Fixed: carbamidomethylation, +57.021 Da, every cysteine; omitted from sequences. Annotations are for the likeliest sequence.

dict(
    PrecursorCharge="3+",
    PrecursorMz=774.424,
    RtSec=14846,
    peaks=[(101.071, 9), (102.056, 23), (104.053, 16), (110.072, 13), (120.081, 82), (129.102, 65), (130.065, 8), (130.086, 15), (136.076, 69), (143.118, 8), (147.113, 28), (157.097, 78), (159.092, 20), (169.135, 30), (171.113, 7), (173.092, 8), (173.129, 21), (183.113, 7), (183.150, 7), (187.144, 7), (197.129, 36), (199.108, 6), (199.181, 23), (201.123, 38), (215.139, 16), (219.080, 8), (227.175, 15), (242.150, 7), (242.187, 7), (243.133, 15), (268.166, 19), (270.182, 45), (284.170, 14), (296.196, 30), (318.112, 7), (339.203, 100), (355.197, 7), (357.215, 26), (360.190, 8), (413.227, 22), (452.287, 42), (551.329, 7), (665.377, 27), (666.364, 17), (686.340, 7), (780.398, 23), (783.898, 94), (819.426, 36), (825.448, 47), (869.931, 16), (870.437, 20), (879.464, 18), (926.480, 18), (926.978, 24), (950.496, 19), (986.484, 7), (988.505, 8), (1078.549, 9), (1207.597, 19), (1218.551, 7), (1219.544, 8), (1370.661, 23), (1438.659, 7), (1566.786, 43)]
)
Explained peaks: y1 +K (147.113), y2 +H (284.170), y5 +PGL (551.329), y7 +GG (665.377), y8 +D (780.398), y9 +V (879.464), y10 +A (950.496), y11 +Q (1078.549), y12 +E (1207.597), y13 +Y (1370.661), y15 +PV (1566.786), y15^2 (783.898), y16^2 +A (819.426), y17^2 +T (869.931), y18^2 +L (926.480), b1 +(carb)-L (157.097), b2 +I (270.182), b3 +S (357.215), y1-17 (130.086), b3-18 (339.203), b4-18 (452.287), a1 (129.102), a2 (242.187), int(AV-28) (143.118), int(PV-28) (169.135), int(AV) (171.113), int(TA) (173.092), int(IS-28) (173.129), int(IS-18) (183.113), int(LT-28) (187.144), int(PV) (197.129), int(LL-28) (199.181), int(IS) (201.123), int(LT) (215.139), int(LL) (227.175), int(APV) (268.166), int(PVY) (360.190), Q immonium (101.071), E immonium (102.056), H immonium (110.072), Y immonium (136.076), y17^2+i (870.437), y18^2+i (926.978)
Leading candidate: (carb)-LISLLTAPVYEQAVDGGPGLHK [confident]
Modifications: carbamylation on the N-terminus; From protein: Cullin-associated NEDD8-dissociated protein 2 (CAND2, O75155); Protein positions: 777-798; Residues whose order the peaks leave open: P8-V9, P18-L20

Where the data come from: The sample was sourced from Homo sapiens. Recorded for this sample: material: cell line; strain: TOV112DR. The digestion used trypsin. Spectra were acquired by HCD fragmentation.